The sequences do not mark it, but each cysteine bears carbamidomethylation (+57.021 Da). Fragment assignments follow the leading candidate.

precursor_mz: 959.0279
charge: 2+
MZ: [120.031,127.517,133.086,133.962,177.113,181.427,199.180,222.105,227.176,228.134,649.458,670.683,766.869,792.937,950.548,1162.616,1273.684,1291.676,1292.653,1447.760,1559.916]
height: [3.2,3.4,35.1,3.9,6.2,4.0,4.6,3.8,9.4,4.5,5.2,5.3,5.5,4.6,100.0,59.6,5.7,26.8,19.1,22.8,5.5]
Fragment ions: {"950.548": "y8", "1291.676": "y11", "1447.760": "y13", "227.176": "b2", "199.180": "a2", "228.134": "internal-AGV"}
Shortlist:
- LLATAGVEPDPFTIAVFR	strong
Chemical formula: C90H141N21O25
Monoisotopic mass: 1916.0407 Da
Mass error: +0.3 ppm
Cleavages seen: 4 of 17
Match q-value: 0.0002
From protein: Integrator complex subunit 4 (LOC113492844, A0A7E5VDK8)
Location: 779-796
Protein's organism: Trichoplusia ni
Measured neutral mass: 1916.041 Da

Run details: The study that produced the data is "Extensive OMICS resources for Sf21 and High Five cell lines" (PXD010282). The study's record names Spodoptera frugiperda and Trichoplusia ni. Experimental condition: strain: High Five; material: cells; extract: tryptic peptides, high pH reversed-phase prefractionated; method: MaxQuant Andromeda peak list, HCD FTMS. Proteolysis was carried out with trypsin. Multiply charged fragments may be listed at their singly charged m/z, since the data were charge-deconvoluted.